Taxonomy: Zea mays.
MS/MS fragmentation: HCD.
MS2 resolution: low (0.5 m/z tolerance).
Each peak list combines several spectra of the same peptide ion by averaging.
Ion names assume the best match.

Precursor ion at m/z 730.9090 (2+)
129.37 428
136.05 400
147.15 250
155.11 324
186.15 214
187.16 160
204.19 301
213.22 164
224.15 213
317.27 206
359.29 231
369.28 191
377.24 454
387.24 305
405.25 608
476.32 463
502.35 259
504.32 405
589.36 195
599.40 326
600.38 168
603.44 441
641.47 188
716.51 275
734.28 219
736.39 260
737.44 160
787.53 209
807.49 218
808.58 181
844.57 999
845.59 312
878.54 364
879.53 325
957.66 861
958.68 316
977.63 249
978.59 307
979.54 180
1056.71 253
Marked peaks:
147.15  y1 +K
204.19  y2 +G
317.27  y3 +I
502.35  y5 +GQ
603.44  y6 +T
716.51  y7 +L
787.53  y8 +A
844.57  y9 +G
957.66  y10 +L
1056.71  y11 +V
155.11  b2 +PG
405.25  b4 +SY
504.32  b5 +V
186.15  y2-H2O
224.15  b3-H2O
387.24  b4-H2O
599.40  b6-H2O
377.24  a4
476.32  a5
589.36  a6
136.05  immonium Y
600.38  b6-H2O isotope
845.59  y9 isotope
958.68  y10 isotope
Proposed sequence: PGSYVLGALTGQIGK
How sure: confident, 99%
Molecular formula: C66H109N17O20; Matched intensity: 70%; Residues the ladder does not order: P1-G2, S3-Y4, G11-Q12